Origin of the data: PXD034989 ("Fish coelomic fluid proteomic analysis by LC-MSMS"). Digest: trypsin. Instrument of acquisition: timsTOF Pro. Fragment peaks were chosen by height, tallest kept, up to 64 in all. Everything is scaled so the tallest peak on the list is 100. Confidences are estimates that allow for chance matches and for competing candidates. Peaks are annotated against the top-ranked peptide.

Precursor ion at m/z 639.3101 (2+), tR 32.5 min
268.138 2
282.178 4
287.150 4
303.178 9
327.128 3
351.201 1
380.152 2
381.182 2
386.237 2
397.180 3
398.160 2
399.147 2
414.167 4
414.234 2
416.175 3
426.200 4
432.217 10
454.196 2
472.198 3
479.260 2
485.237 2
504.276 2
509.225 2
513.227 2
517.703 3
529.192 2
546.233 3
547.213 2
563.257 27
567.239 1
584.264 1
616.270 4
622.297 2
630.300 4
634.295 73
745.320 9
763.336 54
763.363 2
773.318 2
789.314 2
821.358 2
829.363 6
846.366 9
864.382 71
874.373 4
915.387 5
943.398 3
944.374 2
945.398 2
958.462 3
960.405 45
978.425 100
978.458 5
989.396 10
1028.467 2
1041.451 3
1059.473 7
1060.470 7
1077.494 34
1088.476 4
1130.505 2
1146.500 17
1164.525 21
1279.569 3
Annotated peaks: y2 +QR = 303.18 | y3 +E = 432.22 | y4 +M = 563.26 | y5 +A = 634.30 | y6 +E = 763.34 | y7 +T = 864.38 | y8 +N = 978.43 | y9 +V = 1077.49 | y10 +S = 1164.53 | b4 = 414.23 | y4-17 = 546.23 | y6-18 = 745.32 | y7-18 = 846.37 | y9-17 = 1060.47 | b3-18 = 282.18 | a4 = 386.24 | prec-18^2+ = 630.30 | internal NTEA = 416.18
Hits:
#1 LSVNTEAMEQR	very high, 99%
Chemical formula: C51H88N16O20S
Calculated mass: 1276.6082 Da
Precursor mass error: -2.0 ppm
Matched intensity: 70%
Backbone bonds with an ion: 9 of 10
Neutral mass: 1276.606 Da